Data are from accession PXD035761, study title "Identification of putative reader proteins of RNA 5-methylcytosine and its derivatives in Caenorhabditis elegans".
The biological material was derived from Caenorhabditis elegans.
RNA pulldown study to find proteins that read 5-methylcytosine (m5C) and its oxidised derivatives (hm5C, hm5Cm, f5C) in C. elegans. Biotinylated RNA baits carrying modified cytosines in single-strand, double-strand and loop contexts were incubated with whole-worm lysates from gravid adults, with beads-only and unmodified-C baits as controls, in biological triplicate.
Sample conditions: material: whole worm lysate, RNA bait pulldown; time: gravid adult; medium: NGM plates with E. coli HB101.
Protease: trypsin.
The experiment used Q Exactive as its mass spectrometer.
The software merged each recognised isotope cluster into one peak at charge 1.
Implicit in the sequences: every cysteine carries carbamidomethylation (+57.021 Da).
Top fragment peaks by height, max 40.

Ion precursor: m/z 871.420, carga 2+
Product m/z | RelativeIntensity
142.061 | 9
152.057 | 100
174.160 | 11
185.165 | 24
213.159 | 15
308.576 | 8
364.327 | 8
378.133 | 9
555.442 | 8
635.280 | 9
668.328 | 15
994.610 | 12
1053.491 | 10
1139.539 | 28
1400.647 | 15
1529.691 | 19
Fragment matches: [(668.328, "y6+"), (1139.539, "y10+"), (1400.647, "y12+ +NF"), (1529.691, "y13+ +E"), (213.159, "b2+ +IV"), (635.280, "y11-NH3++"), (185.165, "a2+")]
Candidate: IVENFDNLEYATSAR (prob. 0.90)
Modified residues: none
Molecular formula: C76H116N20O27
Theoretical neutral mass: 1740.8319 Da
Share of listed intensity explained: 41%
Bond coverage: 4 of 14
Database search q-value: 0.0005